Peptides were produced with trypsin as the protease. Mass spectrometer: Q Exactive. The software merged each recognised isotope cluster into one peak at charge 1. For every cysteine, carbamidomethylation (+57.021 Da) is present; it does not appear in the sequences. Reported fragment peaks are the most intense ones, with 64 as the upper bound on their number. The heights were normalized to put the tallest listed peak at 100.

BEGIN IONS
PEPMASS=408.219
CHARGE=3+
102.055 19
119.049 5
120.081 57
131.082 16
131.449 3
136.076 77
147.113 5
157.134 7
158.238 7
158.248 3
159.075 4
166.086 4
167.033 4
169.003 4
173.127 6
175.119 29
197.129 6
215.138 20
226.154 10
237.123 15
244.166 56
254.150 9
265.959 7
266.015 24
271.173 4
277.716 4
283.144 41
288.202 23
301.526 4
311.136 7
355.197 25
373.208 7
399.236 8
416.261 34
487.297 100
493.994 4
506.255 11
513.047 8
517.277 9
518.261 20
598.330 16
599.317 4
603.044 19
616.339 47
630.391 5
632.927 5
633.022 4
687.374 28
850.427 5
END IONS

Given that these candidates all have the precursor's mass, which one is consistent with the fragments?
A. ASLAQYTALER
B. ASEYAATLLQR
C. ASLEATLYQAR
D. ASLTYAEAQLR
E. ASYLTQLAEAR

The peptide is ASLTYAEAQLR (D). Ion types: b and y; matched: 2 for A, 4 for B, 2 for C, 9 for D and 3 for E.

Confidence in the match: 99%
What each peak is:
- 102.055: imm E
- 131.082: a2
- 136.076: imm Y
- 159.075: b2
- 175.119: y1
- 197.129: int. LT-H2O
- 215.138: int. LT
- 244.166: a3
- 254.150: b3-H2O
- 271.173: y2-NH3
- 288.202: y2
- 355.197: b4-H2O
- 373.208: b4
- 399.236: y3-NH3
- 416.261: y3
- 487.297: y4
- 518.261: b5-H2O
- 598.330: y5-H2O
- 599.317: y5-NH3
- 616.339: y5
- 687.374: y6
- 850.427: y7